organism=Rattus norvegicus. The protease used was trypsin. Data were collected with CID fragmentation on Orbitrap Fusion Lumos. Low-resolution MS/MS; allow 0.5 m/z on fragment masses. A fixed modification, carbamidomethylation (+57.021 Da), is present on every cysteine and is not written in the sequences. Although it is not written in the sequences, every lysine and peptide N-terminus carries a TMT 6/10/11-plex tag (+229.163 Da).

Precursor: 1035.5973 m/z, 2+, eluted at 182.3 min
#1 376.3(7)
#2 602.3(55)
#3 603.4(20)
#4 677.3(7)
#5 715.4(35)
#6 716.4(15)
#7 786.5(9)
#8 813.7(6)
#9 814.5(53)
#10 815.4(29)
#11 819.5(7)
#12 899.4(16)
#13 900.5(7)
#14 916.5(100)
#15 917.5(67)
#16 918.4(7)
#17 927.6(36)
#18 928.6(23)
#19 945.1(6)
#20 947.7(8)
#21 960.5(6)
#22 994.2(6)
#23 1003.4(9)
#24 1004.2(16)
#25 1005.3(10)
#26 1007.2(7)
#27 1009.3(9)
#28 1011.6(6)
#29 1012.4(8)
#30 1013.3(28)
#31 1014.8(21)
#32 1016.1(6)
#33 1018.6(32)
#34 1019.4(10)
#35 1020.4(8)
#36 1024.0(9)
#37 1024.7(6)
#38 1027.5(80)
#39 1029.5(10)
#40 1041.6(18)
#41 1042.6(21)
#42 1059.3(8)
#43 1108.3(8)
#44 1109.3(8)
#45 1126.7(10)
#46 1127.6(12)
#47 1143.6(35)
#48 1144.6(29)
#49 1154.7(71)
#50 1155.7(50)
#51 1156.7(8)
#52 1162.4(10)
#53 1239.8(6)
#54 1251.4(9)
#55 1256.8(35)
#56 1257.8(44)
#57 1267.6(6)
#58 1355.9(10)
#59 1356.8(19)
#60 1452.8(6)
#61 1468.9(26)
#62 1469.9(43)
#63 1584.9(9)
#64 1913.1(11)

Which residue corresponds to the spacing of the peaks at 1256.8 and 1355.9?
The distance between the peaks is 99.1, which fits the residue mass of valine (V), 99.1.

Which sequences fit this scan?
GSIDLVINLPNNNTK
Assignment confidence: 0.99

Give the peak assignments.
- y1, 376.3
- b4, 602.3
- b4 isotope, 603.4
- b5, 715.4
- b5 isotope, 716.4
- a6, 786.5
- b6, 814.5
- b6 isotope, 815.4
- y5, 819.5
- y6-NH3, 899.4
- y6-NH3 isotope, 900.5
- y6, 916.5
- y6 isotope, 917.5
- b7, 927.6
- b7 isotope, 928.6
- y7-H2O, 1011.6
- y7-NH3, 1012.4
- b8-NH3, 1024.7
- precursor-NH3++, 1027.5
- y7, 1029.5
- b8, 1041.6
- a9 or y8-NH3, 1126.7
- y8, 1143.6
- y8 isotope, 1144.6
- b9, 1154.7
- b9 isotope, 1155.7
- y9-NH3, 1239.8
- y9, 1256.8
- y10, 1355.9
- y11, 1468.9